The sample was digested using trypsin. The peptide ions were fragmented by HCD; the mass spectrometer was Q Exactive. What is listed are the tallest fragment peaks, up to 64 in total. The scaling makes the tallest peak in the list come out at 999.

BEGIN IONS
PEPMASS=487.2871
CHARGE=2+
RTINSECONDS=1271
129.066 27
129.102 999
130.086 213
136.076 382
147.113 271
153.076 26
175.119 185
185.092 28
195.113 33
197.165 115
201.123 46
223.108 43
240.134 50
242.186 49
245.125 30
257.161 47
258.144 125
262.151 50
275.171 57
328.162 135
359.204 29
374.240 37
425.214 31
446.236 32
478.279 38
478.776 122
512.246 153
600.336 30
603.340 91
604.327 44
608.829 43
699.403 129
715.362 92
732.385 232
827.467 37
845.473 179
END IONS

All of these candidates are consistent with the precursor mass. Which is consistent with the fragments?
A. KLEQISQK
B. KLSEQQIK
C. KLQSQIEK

Candidate A, KLEQISQK.

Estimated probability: 98%
Peak labels: {"129.102": "y1-H2O", "130.086": "y1-NH3", "147.113": "y1", "242.186": "b2", "257.161": "y2-H2O", "258.144": "y2-NH3", "275.171": "y2", "478.279": "precursor-H2O^2", "478.776": "precursor-NH3^2", "603.340": "y5", "699.403": "b6", "715.362": "y6-NH3", "732.385": "y6", "827.467": "b7", "845.473": "y7"}